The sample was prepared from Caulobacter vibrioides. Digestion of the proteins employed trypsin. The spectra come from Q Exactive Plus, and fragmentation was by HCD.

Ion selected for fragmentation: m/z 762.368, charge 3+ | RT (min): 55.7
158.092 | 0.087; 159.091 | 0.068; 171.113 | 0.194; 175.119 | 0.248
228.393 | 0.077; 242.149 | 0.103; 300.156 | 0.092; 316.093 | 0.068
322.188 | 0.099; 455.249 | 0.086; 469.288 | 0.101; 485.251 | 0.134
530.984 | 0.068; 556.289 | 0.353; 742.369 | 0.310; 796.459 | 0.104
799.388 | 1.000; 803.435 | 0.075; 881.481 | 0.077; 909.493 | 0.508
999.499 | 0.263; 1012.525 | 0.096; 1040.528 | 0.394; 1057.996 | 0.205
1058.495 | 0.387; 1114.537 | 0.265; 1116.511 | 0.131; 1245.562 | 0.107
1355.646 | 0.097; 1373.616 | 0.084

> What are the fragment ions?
{"175.119": "y1 +R", "322.188": "y2 +F", "485.251": "y3 +Y", "556.289": "y4 +A", "742.369": "y5 +W", "799.388": "y6 +G", "999.499": "y8 +SL", "1114.537": "y9 +D", "1245.562": "y10 +M", "1057.996": "y19++", "171.113": "b2 +AV", "242.149": "b3 +A", "469.288": "b5 +AR", "909.493": "b10", "455.249": "b10++", "1040.528": "b11 +M", "1373.616": "b14 +MDS", "158.092": "y1-NH3", "159.091": "imm(W)", "1058.495": "y19++ 13C"}

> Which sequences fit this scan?
1. AVAARPQSGAMMDSLGWAYFR - 0.99

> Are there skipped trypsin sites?
None were missed.

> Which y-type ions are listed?
y1, y2, y3, y4, y5, y6, y8, y9, y10 and y19.

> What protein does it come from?
Tetratricopeptide repeat family protein (CCNA_01396, A0A0H3C996), residues 473 to 493.

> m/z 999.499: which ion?
The peak at m/z 999.499 comes from y8, that is, the last 8 residues (SLGWAYFR), charge 1+.